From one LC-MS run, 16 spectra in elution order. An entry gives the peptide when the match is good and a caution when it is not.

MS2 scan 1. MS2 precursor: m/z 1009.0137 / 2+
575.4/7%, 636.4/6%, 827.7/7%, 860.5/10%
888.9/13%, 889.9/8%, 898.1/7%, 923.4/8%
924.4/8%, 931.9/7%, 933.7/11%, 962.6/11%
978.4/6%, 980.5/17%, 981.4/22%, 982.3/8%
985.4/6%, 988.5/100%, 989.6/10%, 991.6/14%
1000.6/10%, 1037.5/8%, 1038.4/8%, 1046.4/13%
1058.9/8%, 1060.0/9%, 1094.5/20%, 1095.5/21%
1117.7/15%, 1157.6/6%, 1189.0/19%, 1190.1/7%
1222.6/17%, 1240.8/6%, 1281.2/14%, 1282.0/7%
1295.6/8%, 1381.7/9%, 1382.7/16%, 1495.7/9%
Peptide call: HGAGAEISTVNPEQYSK[TMT6plex]
Match confidence: toss-up, 60%
Fragment ions:
mz,ion
980.5,y(6)
1094.5,y(7) +N
1381.7,y(10) +STV
636.4,b(7)
923.4,b(10) +STV
1037.5,b(11) +N
962.6,y(6)-18

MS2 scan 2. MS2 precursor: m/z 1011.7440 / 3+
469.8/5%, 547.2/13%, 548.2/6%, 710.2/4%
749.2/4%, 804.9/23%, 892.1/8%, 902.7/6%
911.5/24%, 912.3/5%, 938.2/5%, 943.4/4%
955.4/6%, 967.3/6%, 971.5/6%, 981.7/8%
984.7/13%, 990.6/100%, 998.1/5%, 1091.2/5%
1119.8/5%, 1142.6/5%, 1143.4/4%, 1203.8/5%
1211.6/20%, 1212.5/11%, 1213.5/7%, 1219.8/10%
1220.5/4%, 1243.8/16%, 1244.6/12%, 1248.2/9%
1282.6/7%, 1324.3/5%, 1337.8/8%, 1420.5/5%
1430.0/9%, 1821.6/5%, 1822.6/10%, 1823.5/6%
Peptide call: [TMT6plex]-C[Carbamidomethyl]VSTNM[Oxidation]C[Carbamidomethyl]IPASFHC[Carbamidomethyl]DEESDC[Carbamidomethyl]PDR at M+1
Match confidence: very likely, 90%
Chemical formula: C117[13C]4H187N34[15N]O46S5; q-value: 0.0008
Fragment ions:
mz,ion
547.2,y(4)
749.2,y(6) +SD
1282.6,y(10)
710.2,y(11)^2 +H
1821.6,y(15)
911.5,y(15)^2
1211.6,b(8)
1142.6,b(17)^2
1243.8,b(19)^2 +SD
1430.0,b(22)^2 +C[Carbamidomethyl]PD
990.6,y(8)-17
548.2,y(4) M+1
1212.5,b(8) M+1

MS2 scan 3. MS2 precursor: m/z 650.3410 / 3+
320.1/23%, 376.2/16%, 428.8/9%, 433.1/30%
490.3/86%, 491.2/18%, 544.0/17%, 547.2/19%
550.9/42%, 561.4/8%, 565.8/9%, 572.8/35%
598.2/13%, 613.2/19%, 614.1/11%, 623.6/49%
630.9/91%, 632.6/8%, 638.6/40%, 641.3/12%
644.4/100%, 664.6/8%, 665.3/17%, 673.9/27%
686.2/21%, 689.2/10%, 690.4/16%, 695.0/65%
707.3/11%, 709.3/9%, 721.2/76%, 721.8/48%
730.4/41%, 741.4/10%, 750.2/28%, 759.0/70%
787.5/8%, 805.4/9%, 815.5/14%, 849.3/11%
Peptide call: [TMT6plex]-DAMPSDANLN[Deamidated]SINK[TMT6plex]
Match confidence: likely, 80%
Alternative assignments: [TMT6plex]-DAMPSDAN[Deamidated]LNSINK[TMT6plex] - long shot, 5%
The fragments leave the site open.
Fragment ions for the leading candidate:
mz,ion
376.2,y(1) +K[TMT6plex]
490.3,y(2) +N
690.4,y(4) +SI
805.4,y(5) +N[Deamidated]
547.2,b(3) +[TMT6plex]-DAM
572.8,b(9)^2
673.9,b(11)^2 +N[Deamidated]S
730.4,b(12)^2 +I
787.5,b(13)^2 or y(5)-18
491.2,y(2) M+1

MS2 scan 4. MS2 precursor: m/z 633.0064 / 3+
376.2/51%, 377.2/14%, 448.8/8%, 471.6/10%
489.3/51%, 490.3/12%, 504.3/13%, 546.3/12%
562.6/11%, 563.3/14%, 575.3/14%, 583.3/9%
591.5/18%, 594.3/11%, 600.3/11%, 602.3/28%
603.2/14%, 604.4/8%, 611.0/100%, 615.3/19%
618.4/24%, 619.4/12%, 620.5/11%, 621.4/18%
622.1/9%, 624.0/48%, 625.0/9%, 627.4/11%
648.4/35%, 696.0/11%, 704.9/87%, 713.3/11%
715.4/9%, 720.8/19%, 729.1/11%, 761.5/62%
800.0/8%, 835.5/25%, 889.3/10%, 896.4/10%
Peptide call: NLAEDEAHAC[Carbamidomethyl]AILIK[TMT6plex]
Match confidence: very likely, 85%
Chemical formula: C79[13C]4H138N21[15N]O26S; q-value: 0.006
Fragment ions:
mz,ion
376.2,y(1) +K[TMT6plex]
489.3,y(2) +I
602.3,y(3) +L
715.4,y(4) +I
800.0,y(12)^2
835.5,y(13)^2 +A
648.4,b(12)^2
704.9,b(13)^2 +L
761.5,b(14)^2 +I
377.2,y(1) M+1
490.3,y(2) M+1
603.2,y(3) M+1

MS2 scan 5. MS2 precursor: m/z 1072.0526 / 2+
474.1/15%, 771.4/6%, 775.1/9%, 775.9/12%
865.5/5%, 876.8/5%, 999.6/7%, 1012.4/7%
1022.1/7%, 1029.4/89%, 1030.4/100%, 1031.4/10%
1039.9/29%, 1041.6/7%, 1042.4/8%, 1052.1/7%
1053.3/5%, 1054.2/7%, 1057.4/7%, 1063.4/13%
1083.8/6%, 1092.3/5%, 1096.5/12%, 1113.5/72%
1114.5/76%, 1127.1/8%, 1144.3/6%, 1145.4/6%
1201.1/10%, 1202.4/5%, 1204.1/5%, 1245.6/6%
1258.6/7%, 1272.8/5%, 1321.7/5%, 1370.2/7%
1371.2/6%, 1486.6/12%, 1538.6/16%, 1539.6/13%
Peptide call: [TMT6plex]-ENALNNLDPNTELNVSR at M+1
Match confidence: long shot, 15%
Alternative assignments: [TMT6plex]-ENALNN[Deamidated]LDPNTELNVSR - long shot, 10%; [TMT6plex]-EN[Deamidated]ALNNLDPNTELNVSR - long shot, 10%; [TMT6plex]-ENALNNLDPNTELN[Deamidated]VSR - long shot, 10%
Fragment ions for the leading candidate:
mz,ion
1029.4,y(9)
771.4,b(5)
1113.5,b(8) +NLD
1012.4,y(9)-17
1096.5,b(8)-17
1063.4,prec-17^2

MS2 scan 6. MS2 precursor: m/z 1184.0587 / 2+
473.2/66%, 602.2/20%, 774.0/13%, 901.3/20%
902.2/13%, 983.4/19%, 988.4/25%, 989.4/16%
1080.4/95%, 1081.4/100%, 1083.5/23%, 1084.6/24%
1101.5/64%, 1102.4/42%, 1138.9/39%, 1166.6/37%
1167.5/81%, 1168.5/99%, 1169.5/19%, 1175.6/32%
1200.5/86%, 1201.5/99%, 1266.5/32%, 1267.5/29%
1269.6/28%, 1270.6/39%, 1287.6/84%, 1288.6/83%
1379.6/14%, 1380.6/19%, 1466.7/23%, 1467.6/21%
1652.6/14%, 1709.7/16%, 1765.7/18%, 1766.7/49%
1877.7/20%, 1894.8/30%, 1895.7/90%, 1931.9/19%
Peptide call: [TMT6plex]-AGDEGGGQSLVSPGSC[Carbamidomethyl]LEDFR
Match confidence: very likely, 90%
Chemical formula: C95[13C]4H156N27[15N]O37S; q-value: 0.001
Fragment ions:
mz,ion
983.4,y(8)
1080.4,y(9) +P
1167.5,y(10) +S
1266.5,y(11) +V
1379.6,y(12) +L
1466.7,y(13) +S
1765.7,y(17)
1894.8,y(18) +E
473.2,b(3) +[TMT6plex]-AGD
602.2,b(4) +E
901.3,b(8)
988.4,b(9) +S
1101.5,b(10) +L
1200.5,b(11) +V
1287.6,b(12) +S
1877.7,y(18)-17
1083.5,b(10)-18
1084.6,b(10)-17
1269.6,b(12)-18
902.2,b(8) M+1
989.4,b(9) M+1
1102.4,b(10) M+1
1267.5,y(11) M+1
1288.6,b(12) M+1
1467.6,y(13) M+1

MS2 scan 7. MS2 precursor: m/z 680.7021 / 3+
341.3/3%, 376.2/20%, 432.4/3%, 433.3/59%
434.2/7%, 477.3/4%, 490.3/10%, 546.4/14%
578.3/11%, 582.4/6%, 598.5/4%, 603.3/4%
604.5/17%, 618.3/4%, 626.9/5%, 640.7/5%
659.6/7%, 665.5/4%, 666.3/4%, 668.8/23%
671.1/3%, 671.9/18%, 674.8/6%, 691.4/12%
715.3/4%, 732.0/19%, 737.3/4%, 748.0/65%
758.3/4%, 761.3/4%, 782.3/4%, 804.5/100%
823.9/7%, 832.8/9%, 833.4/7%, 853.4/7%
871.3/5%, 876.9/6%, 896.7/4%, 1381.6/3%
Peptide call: [TMT6plex]-EAGN[Deamidated]ITTDGYEILGK[TMT6plex]
Match confidence: likely, 80%
Fragment ions:
mz,ion
376.2,y(1) +K[TMT6plex]
433.3,y(2) +G
546.4,y(3) +L
659.6,y(4) +I
715.3,b(5)
626.9,b(10)^2
1381.6,b(11) +E
691.4,b(11)^2
748.0,b(12)^2 +I
804.5,b(13)^2 +L
823.9,b(14)-18^2
832.8,b(14)^2 or y(14)-18^2
674.8,prec-18^3
434.2,y(2) M+1

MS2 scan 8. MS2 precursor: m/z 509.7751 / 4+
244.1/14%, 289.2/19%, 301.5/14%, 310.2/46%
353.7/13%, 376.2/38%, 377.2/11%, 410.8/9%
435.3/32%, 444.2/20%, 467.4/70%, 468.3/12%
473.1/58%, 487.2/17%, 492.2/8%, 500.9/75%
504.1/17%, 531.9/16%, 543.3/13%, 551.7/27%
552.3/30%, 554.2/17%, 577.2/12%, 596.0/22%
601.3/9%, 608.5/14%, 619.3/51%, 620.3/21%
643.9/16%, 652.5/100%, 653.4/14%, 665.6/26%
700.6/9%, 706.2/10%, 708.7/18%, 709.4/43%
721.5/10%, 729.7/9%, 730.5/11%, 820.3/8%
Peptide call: [TMT6plex]-M[Oxidation]EAENLEQLIDQK[TMT6plex] at M+1
Match confidence: near certain, 98%
Chemical formula: C81[13C]8H149N19[15N]2O30S; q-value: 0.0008
Fragment ions:
mz,ion
376.2,y(1) +K[TMT6plex]
619.3,y(3) +DQ
310.2,y(3)^2
551.7,y(7)^2
608.5,y(8)^2 +L
665.6,y(9)^2 +N
729.7,y(10)^2 +E
577.2,b(3) +[TMT6plex]-M[Oxidation]EA
706.2,b(4) +E
820.3,b(5) +N
467.4,b(6)^2 +L
531.9,b(7)^2 +E
596.0,b(8)^2 +Q
652.5,b(9)^2 +L
601.3,y(3)-18
487.2,y(6)^2 or y(2)-17
620.3,y(3) M+1

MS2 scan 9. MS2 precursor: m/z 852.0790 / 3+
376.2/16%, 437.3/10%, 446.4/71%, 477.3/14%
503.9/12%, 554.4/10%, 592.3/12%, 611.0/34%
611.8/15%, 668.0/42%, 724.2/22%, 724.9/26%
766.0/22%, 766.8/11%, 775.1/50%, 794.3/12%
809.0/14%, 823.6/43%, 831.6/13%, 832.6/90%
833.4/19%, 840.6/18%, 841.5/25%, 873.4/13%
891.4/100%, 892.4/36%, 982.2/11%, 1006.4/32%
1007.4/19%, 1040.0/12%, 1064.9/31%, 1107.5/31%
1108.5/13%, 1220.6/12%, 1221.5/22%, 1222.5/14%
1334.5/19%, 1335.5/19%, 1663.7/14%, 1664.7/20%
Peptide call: RGLFDEEMNEILTDPSDDTK[TMT6plex]
Match confidence: very likely, 90%
Chemical formula: C105[13C]4H173N26[15N]O41S; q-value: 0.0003
Fragment ions:
mz,ion
376.2,y(1) +K[TMT6plex]
477.3,y(2) +T
592.3,y(3) +D
794.3,y(5) +SD
891.4,y(6) +P
446.4,y(6)^2
1006.4,y(7) +D
503.9,y(7)^2
1107.5,y(8) +T
554.4,y(8)^2
1220.6,y(9) +L
1221.5,b(10)
1334.5,b(11) +I
668.0,b(11)^2
724.2,b(12)^2 +L
775.1,b(13)^2 +T
1663.7,b(14) +D
832.6,b(14)^2
982.2,b(17)^2 +PSD
873.4,y(6)-18
766.0,b(13)-18^2
823.6,b(14)-18^2
611.0,y(9)^2 or b(10)^2
892.4,y(6) M+1
1007.4,y(7) M+1
1108.5,y(8) M+1
1222.5,b(10) M+1
1335.5,b(11) M+1

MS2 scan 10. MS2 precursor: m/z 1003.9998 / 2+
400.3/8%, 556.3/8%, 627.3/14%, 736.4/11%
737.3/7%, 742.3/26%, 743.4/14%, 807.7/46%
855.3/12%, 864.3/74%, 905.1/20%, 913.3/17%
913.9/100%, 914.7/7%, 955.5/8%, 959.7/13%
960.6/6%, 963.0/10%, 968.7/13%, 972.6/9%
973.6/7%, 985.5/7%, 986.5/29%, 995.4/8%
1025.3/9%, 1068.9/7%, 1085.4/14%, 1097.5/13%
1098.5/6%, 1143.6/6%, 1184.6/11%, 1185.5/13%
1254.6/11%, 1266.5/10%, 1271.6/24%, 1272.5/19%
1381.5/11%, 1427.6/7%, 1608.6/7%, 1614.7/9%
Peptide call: [TMT6plex]-AVGVADPEESSPNMIVY
Match confidence: near certain, 99%
Chemical formula: C85[13C]4H140N19[15N]O30S; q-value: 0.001
Fragment ions:
mz,ion
736.4,y(6)
400.3,b(2) +[TMT6plex]-AV
556.3,b(4) +GV
627.3,b(5) +A
742.3,b(6) +D
1097.5,b(9) +PEE
1184.6,b(10) +S
1271.6,b(11) +S
737.3,y(6) M+1
743.4,b(6) M+1
1098.5,b(9) M+1
1272.5,b(11) M+1

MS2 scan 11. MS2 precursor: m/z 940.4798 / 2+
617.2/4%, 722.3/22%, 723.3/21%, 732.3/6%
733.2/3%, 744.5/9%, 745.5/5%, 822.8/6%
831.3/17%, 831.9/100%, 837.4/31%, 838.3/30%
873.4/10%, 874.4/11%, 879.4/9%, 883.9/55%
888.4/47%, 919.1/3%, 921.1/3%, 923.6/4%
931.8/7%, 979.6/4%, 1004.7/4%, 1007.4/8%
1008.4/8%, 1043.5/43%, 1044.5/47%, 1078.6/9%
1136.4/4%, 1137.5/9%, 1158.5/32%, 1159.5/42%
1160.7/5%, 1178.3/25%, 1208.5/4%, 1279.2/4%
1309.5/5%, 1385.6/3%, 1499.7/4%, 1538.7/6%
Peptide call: [TMT6plex]-ITQTAEGLDPENYLS
Match confidence: likely, 80%
Fragment ions:
mz,ion
722.3,y(6)
837.4,y(7) +D
1007.4,y(9) +GL
1136.4,y(10) +E
744.5,b(5)
873.4,b(6) +E
1043.5,b(8) +GL
1158.5,b(9) +D
745.5,b(5) M+1

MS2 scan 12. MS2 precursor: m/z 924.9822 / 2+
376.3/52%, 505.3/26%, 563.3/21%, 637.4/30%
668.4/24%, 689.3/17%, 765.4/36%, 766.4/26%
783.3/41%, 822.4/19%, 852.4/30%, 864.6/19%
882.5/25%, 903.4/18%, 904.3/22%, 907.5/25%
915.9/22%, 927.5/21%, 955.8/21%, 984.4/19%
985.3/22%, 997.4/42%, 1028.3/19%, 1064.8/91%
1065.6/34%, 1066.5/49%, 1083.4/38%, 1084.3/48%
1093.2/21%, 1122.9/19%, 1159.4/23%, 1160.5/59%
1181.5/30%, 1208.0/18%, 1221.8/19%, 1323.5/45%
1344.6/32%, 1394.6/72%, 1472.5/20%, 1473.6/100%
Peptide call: DLLIAYYDVDYEK[TMT6plex]
Match confidence: near certain, 99%
Chemical formula: C84[13C]4H130N15[15N]O27; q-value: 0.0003
Fragment ions:
mz,ion
376.3,y(1) +K[TMT6plex]
505.3,y(2) +E
668.4,y(3) +Y
783.3,y(4) +D
882.5,y(5) +V
997.4,y(6) +D
1160.5,y(7) +Y
1323.5,y(8) +Y
1394.6,y(9) +A
689.3,b(6)
852.4,b(7) +Y
1066.5,b(9) +DV
1181.5,b(10) +D
1344.6,b(11) +Y
1473.6,b(12) +E
765.4,y(4)-18
915.9,prec-18^2

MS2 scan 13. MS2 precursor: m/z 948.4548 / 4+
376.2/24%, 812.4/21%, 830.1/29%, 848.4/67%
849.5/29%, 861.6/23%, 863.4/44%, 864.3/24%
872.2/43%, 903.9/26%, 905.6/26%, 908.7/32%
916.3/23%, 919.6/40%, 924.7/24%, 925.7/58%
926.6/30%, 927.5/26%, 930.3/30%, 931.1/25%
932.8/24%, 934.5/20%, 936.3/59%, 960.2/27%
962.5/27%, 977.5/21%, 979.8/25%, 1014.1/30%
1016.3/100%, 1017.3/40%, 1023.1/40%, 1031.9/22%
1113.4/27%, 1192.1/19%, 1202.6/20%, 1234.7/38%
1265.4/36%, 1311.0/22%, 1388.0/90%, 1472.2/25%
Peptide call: [TMT6plex]-TMPTSTPAPPSAEYESSVSEDFLSSVDEENK[TMT6plex] at M+1
Match confidence: toss-up, 60%
Fragment ions:
mz,ion
376.2,y(1) +K[TMT6plex]
863.4,y(5)
962.5,y(6) +V
1388.0,y(23)^2
848.4,b(6)
1113.4,b(9) +PAP
1031.9,b(18)^2
1202.6,y(19)-18^2
1023.1,b(18)-18^2
849.5,b(6) M+1
864.3,y(5) M+1

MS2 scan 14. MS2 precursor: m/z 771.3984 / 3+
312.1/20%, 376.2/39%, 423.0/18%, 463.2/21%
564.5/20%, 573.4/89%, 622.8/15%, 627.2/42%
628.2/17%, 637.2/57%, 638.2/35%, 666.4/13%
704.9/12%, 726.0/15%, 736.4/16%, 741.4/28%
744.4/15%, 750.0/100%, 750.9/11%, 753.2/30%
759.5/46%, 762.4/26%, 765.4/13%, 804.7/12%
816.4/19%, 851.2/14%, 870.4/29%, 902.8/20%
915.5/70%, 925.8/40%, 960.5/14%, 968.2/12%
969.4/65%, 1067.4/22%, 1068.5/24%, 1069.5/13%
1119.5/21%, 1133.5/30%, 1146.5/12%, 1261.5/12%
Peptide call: [TMT6plex]-IVGELEQM[Oxidation]VSEDVPLDHR at M+1
Match confidence: very likely, 90%
Chemical formula: C96[13C]4H164N25[15N]O34S
Fragment ions:
mz,ion
312.1,y(2) +HR
637.2,y(5) +PLD
736.4,y(6) +V
1067.4,y(9) +SED
741.4,b(5)
870.4,b(6) +E
573.4,b(8)^2 +QM[Oxidation]
622.8,b(9)^2 +V
666.4,b(10)^2 +S
765.4,prec-18^3

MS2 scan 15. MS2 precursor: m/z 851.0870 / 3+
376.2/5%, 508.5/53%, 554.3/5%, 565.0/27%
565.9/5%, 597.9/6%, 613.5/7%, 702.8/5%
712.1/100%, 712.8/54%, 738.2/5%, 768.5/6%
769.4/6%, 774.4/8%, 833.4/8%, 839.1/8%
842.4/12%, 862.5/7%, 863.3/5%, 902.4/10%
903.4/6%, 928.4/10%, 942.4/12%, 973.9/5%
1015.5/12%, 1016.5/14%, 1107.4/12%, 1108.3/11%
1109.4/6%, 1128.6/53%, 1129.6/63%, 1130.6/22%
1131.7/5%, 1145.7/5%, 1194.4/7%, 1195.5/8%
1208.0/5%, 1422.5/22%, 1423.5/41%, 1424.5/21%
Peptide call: [TMT6plex]-LQTTDN[Deamidated]LLPMSPEEFDEVSR
Match confidence: toss-up, 50%
Alternative assignments: [TMT6plex]-LQ[Deamidated]TTDNLLPMSPEEFDEVSR - long shot, 30%
The fragments leave the site open.
Fragment ions for the leading candidate:
mz,ion
1107.4,y(9)
1194.4,y(10) +S
597.9,y(10)^2
1422.5,y(12) +PM
712.1,y(12)^2
768.5,y(13)^2 +L
903.4,b(6)
1016.5,b(7) +L
1129.6,b(8) +L
973.9,b(15)^2
1145.7,b(18)^2 +DEV
702.8,y(12)-18^2
1130.6,b(8) M+1

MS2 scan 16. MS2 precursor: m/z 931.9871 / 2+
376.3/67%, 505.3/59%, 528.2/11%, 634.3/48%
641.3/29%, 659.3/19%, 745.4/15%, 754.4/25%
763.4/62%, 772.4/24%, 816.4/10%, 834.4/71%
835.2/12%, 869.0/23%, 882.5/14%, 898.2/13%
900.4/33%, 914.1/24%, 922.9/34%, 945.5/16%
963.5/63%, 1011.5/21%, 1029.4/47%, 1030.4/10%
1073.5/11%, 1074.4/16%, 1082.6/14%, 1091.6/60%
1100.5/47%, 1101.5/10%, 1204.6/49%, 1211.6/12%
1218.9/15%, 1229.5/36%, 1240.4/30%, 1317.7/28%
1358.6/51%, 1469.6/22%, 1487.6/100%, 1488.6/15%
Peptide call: TLAEMLLQEAEEEK[TMT6plex]
Match confidence: near certain, 99%
Chemical formula: C77[13C]4H136N17[15N]O29S; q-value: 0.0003
Fragment ions:
mz,ion
376.3,y(1) +K[TMT6plex]
505.3,y(2) +E
634.3,y(3) +E
763.4,y(4) +E
834.4,y(5) +A
963.5,y(6) +E
1091.6,y(7) +Q
1204.6,y(8) +L
1317.7,y(9) +L
659.3,b(6)
772.4,b(7) +L
900.4,b(8) +Q
1029.4,b(9) +E
1100.5,b(10) +A
1229.5,b(11) +E
1358.6,b(12) +E
1487.6,b(13) +E
745.4,y(4)-18
816.4,y(5)-18
945.5,y(6)-18
1073.5,y(7)-18
1074.4,y(7)-17
528.2,b(5)-18
641.3,b(6)-18
754.4,b(7)-18
882.5,b(8)-18
1011.5,b(9)-18
1082.6,b(10)-18
1211.6,b(11)-18
1469.6,b(13)-18
922.9,prec-18^2
835.2,y(5) M+1
1030.4,b(9) M+1
1101.5,b(10) M+1
1488.6,b(13) M+1

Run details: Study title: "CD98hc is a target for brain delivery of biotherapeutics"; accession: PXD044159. The sample analysed here came from Homo sapiens. Digestion protease: trypsin. MS instrument: Orbitrap Fusion | fragmentation: CID. Fragment masses are of low resolution, good to about 0.5 m/z.